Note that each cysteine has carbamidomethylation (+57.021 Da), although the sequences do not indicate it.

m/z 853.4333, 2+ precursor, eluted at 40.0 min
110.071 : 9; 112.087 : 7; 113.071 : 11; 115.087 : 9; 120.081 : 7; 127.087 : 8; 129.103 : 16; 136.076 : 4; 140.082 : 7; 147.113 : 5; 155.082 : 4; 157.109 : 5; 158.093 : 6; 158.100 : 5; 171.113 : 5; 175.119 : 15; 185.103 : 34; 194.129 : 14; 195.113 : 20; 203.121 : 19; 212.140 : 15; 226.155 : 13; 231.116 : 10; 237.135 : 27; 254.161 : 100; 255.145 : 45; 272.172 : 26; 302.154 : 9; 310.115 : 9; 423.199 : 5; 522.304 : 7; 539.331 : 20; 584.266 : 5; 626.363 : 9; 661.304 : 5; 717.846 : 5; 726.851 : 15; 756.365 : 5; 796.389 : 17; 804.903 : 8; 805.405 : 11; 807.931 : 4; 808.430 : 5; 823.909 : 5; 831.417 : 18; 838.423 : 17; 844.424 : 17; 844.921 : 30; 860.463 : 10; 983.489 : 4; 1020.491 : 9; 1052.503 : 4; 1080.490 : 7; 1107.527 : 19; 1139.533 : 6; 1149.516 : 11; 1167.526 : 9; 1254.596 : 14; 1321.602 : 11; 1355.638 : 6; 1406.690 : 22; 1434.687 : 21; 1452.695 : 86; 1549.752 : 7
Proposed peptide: PRPTFSCSFSPGLPR (99%)
Formula: C76H116N22O21S | Monoisotopic mass: 1704.8406 Da | Source protein: Advanced glycosylation end product-specific receptor (AGER, Q15109) | Residues: 202-216 | Taxon: Homo sapiens | Precursor neutral mass: 1704.852 Da | Residues the ladder does not order: S8-F9, P11-G12
Explained peaks:
112.087 → immonium R-NH3
120.081 → immonium F
127.087 → internal PG-CO
155.082 → internal PG
157.109 → y1-H2O+
158.093 → y1-NH3+
171.113 → internal GL
175.119 → y1+
237.135 → b2-NH3+
254.161 → b2+
255.145 → y2-NH3+
272.172 → y2+
522.304 → y5-NH3+
539.331 → y5+
584.266 → b10++
626.363 → y6+
661.304 → b12++
717.846 → b13++
726.851 → y13++
796.389 → y14-NH3++
804.903 → y14++
805.405 → y14++ isotope
844.424 → p-H2O++
844.921 → p-NH3++
860.463 → y8+
1020.491 → y9+
1052.503 → a9+
1080.490 → b9+
1107.527 → y10+
1139.533 → a10+
1149.516 → b10-H2O+
1167.526 → b10+
1254.596 → y11+
1321.602 → b12+
1355.638 → y12+
1406.690 → a13+
1434.687 → b13+
1452.695 → y13+

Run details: The sample originates from Homo sapiens. Conditions of this sample: clinical group: histologically normal; time: adult; material: lung; extract: basic reversed-phase peptide fractionation; method: basic reversed-phase fractionation, LTQ Orbitrap Velos; fraction: 19. Fragmentation: HCD.